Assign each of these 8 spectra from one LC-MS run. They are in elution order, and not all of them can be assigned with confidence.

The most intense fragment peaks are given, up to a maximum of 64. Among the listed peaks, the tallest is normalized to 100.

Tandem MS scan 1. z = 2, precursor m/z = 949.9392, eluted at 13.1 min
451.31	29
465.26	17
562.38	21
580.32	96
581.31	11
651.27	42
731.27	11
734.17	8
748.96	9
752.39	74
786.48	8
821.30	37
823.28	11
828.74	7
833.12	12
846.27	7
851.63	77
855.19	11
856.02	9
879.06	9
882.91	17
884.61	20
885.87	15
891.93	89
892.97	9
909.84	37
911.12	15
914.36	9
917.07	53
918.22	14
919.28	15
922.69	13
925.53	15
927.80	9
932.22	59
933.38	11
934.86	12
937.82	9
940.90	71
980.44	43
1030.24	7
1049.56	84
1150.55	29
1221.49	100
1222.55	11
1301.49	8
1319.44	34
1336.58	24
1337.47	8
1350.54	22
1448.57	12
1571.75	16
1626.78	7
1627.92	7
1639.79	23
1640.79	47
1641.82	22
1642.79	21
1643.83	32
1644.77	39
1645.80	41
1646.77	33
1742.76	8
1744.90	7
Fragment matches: 451.31 = y1, 580.32 = y2, 752.39 = y4, 919.28 = y5, 465.26 = b1, 651.27 = b3, 980.44 = b6, 1319.44 = b9, 1448.57 = b10, 562.38 = y2-H2O, 821.30 = y5-H3PO4, 1049.56 = y7-H3PO4, 1150.55 = y8-H3PO4, 1336.58 = y10-H3PO4, 1221.49 = b9-H3PO4, 1301.49 = b9-H2O, 1350.54 = b10-H3PO4, 940.90 = p-H2O++, 581.31 = y2 13C, 1222.55 = b9-H3PO4 13C, 1337.47 = y10-H3PO4 13C
Putative peptide: (+304.21)-C(+57.02)GETVES(+79.97)GDEK(+304.21) 0.99
PTMs: a TMTpro tag on the N-terminus, carbamidomethylation on C1, phosphorylation on S7 and a TMTpro tag on K11

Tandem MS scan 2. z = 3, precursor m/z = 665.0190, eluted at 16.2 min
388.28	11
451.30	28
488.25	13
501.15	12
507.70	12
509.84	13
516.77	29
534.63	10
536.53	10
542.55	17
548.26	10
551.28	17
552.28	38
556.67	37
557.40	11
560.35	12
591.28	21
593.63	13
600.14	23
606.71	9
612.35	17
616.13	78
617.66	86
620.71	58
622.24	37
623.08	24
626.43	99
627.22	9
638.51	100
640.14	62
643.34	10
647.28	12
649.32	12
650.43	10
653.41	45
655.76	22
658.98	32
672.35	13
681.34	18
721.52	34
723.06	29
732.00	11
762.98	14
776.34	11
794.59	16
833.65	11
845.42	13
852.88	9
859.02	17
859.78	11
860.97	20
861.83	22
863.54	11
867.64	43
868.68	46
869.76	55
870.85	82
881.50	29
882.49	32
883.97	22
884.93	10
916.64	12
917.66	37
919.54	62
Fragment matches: 451.30 = y1, 552.28 = y2, 794.59 = y4, 881.50 = y5, 509.84 = y6++, 640.14 = y8++, 548.26 = b2, 488.25 = b5++, 556.67 = b6++, 721.52 = b9++, 551.28 = b7-H3PO4++, 616.13 = b8-H3PO4++, 672.35 = b9-H3PO4++, 591.28 = y7++ or b7-H2O++, 658.98 = p-H2O+++
Putative peptide: (+304.21)-RSS(+79.97)PYHSELTK(+304.21) 0.75; else (+304.21)-RS(+79.97)SPYHSELTK(+304.21) 0.25
Too few site-determining ions to place the modification firmly.

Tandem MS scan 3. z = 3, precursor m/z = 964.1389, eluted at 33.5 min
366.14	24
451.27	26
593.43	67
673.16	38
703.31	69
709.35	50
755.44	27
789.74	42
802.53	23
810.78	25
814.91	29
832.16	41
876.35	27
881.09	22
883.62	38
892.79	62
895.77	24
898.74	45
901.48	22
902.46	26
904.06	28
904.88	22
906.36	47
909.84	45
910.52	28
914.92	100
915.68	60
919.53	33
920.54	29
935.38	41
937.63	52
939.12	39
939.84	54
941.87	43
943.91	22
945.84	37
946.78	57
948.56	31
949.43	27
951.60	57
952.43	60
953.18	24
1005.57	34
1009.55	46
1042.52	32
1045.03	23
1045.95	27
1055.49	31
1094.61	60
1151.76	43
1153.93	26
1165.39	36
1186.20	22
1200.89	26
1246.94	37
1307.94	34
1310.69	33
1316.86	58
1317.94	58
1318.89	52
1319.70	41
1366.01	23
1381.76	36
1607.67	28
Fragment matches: 451.27 = y1, 709.35 = y3, 952.43 = y6, 1009.55 = y7, 1165.39 = y9, 1381.76 = y11, 1607.67 = y13, 1094.61 = y18++, 703.31 = b4, 755.44 = b11++, 941.87 = b15++, 1005.57 = b17++, 1045.95 = y18-H3PO4++, 593.43 = b9-H3PO4++, 814.91 = b13-H3PO4++, 1042.52 = b19-H3PO4++, 1151.76 = y20-H3PO4++ or y19++, 1200.89 = y20++ or y21-H3PO4++
Putative peptide: (+304.21)-SVPDSIGRS(+79.97)PESEGVGAGDEEK(+304.21) 0.90; else (+304.21)-SVPDS(+79.97)IGRSPESEGVGAGDEEK(+304.21) 0.05
Too few site-determining ions to place the modification firmly.
PTMs: a TMTpro tag on the N-terminus, phosphorylation on S9 and a TMTpro tag on K22

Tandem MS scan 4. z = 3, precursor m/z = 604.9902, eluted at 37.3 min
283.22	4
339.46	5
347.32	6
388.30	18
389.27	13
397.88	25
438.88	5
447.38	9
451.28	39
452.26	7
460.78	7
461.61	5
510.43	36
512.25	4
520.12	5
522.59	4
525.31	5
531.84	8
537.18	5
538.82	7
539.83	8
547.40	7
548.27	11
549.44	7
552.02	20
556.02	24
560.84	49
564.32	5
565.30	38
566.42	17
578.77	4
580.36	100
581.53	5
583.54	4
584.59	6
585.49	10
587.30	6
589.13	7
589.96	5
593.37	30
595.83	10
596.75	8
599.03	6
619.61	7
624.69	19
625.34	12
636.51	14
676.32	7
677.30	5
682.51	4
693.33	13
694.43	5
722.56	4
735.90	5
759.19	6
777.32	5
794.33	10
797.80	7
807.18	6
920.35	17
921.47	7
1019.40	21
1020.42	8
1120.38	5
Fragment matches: 451.28 = y1, 565.30 = y2, 636.51 = y3, 693.33 = y4, 794.33 = y5, 397.88 = y5++, 447.38 = y6++, 807.18 = b7, 920.35 = b8, 460.78 = b8++, 1019.40 = b9, 510.43 = b9++, 1120.38 = b10, 560.84 = b10++, 624.69 = b12++, 548.27 = y2-NH3, 676.32 = y4-NH3, 452.26 = y1 13C, 566.42 = y2 13C, 694.43 = y4 13C, 1020.42 = b9 13C
Putative peptide: (+42.01)-SS(+79.97)SRPVALVTGANK(+304.21) 0.55; else (+42.01)-SSS(+79.97)RPVALVTGANK(+304.21) 0.30; else (+42.01)-S(+79.97)SSRPVALVTGANK(+304.21) 0.15
Too few site-determining ions to place the modification firmly.

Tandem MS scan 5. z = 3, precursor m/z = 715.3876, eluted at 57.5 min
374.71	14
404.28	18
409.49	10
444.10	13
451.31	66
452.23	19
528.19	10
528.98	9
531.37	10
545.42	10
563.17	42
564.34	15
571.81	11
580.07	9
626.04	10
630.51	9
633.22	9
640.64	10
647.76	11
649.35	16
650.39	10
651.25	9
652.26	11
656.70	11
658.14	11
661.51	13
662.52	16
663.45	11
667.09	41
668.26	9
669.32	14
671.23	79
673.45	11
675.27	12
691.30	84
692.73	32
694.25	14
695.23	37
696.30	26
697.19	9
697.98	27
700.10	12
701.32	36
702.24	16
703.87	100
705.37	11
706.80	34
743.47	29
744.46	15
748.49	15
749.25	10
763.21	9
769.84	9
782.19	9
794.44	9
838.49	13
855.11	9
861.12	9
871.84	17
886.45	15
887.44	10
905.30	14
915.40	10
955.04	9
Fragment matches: 451.31 = y1, 748.49 = y4, 915.40 = y5, 545.42 = y7++, 701.32 = y10++, 404.28 = b1, 743.47 = b4, 571.81 = b8++, 452.23 = y1 13C, 744.46 = b4 13C
Putative peptide: (+304.21)-VPELPNTSSS(+79.97)PSLK(+304.21) 0.90; else (+304.21)-VPELPNTSS(+79.97)SPSLK(+304.21) 0.05
Too few site-determining ions to place the modification firmly.
PTMs: a TMTpro tag on the N-terminus, phosphorylation on S10 and a TMTpro tag on K14

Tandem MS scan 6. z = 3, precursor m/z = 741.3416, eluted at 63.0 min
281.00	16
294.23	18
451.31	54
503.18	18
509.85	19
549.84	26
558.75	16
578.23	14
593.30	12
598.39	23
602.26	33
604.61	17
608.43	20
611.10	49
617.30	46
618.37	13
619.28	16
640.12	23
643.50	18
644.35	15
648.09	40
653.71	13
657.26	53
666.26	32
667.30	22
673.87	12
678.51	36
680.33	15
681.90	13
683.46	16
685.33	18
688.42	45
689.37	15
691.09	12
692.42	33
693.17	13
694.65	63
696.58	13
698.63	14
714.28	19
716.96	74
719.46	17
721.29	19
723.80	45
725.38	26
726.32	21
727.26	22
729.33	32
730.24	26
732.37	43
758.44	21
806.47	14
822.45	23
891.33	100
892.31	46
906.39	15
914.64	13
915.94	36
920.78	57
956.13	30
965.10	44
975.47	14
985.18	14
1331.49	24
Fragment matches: 891.33 = y8, 716.96 = b4, 602.26 = b9++, 1331.49 = b10, 666.26 = b10++, 822.45 = b14++, 965.10 = b16++, 593.30 = b9-H2O++, 617.30 = b10-H3PO4++, 657.26 = b10-H2O++, 694.65 = b12-H3PO4++, 906.39 = b15-H2O++, 619.28 = b4-H3PO4 or y5-NH3, 892.31 = y8 13C
Putative peptide: (+304.21)-STGS(+79.97)PSSQSQPGTGWVQF 0.25; else (+304.21)-S(+79.97)TGSPSSQSQPGTGWVQF 0.25
Too few site-determining ions to place the modification firmly.

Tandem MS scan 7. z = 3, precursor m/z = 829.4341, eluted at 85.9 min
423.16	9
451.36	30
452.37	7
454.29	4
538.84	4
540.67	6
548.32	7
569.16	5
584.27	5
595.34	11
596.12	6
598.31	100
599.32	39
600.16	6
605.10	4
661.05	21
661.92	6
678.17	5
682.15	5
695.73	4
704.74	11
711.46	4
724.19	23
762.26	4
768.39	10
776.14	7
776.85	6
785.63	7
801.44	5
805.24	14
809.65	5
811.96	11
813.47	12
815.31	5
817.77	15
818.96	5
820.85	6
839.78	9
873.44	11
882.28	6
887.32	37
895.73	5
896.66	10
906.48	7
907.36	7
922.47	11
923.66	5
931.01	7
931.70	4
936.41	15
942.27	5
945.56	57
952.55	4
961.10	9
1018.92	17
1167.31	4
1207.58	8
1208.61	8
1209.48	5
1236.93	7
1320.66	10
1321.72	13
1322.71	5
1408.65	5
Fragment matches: 451.36 = y1, 598.31 = y2, 711.46 = y3, 768.39 = y4, 1207.58 = b8, 1320.66 = b9, 661.05 = b9++, 1018.92 = b16++, 595.34 = b8-H2O++, 724.19 = b11-H3PO4++, 936.41 = b15-H2O++ or b15-NH3++, 452.37 = y1 13C, 599.32 = y2 13C
Putative peptide: (+304.21)-MLENQSSLLS(+79.97)GSSGIFK(+304.21) 0.35; else (+304.21)-MLENQSSLLSGSS(+79.97)GIFK(+304.21) 0.35; else (+304.21)-MLENQSSLLSGS(+79.97)SGIFK(+304.21) 0.15; else (+304.21)-MLENQS(+79.97)SLLSGSSGIFK(+304.21) 0.05
Too few site-determining ions to place the modification firmly.

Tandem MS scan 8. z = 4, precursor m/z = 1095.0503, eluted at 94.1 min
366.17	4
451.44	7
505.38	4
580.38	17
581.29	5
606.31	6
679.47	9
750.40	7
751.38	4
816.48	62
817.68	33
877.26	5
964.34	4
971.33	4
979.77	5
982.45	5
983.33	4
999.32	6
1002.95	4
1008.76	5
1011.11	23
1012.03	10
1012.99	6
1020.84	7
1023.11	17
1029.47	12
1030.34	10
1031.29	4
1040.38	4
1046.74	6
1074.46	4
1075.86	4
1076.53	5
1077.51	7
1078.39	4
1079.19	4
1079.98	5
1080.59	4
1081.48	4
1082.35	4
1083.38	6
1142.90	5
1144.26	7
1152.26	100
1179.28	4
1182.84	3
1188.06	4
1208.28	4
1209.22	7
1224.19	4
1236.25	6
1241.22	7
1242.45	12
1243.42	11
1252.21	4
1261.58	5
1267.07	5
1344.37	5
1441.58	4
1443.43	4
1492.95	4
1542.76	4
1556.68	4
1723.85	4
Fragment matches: 451.44 = y1, 580.38 = y2, 679.47 = y3, 750.40 = y4, 1011.11 = y16++, 1208.28 = y20++, 505.38 = b2, 606.31 = b3, 816.48 = b5, 1179.28 = b20++, 1723.85 = y30-H2O++, 1029.47 = b17-H2O++, 581.29 = y2 13C, 751.38 = y4 13C, 817.68 = b5 13C
Putative peptide: (+304.21)-EATPLPPPENSSS(+79.97)PSSLPALGPLWTTNEEGGEAVEK(+304.21) 0.45; else (+304.21)-EATPLPPPENSSSPSS(+79.97)LPALGPLWTTNEEGGEAVEK(+304.21) 0.15; else (+304.21)-EATPLPPPENSS(+79.97)SPSSLPALGPLWTTNEEGGEAVEK(+304.21) 0.10; else (+304.21)-EATPLPPPENS(+79.97)SSPSSLPALGPLWTTNEEGGEAVEK(+304.21) 0.10
Too few site-determining ions to place the modification firmly.

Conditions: Sample from Mus musculus. The sample: strain: Collaborative Cross strains (mixed in multiplex); material: kidney; treatment: fasted 6 hours; extract: Fe-NTA phosphopeptide enrichment; multiplexed samples: male and female mice of 58 Collaborative Cross strains plus pooled reference. Cleavage enzyme: Lys-C. The data were collected using CID fragmentation. Low-resolution MS/MS; allow 0.5 m/z on fragment masses.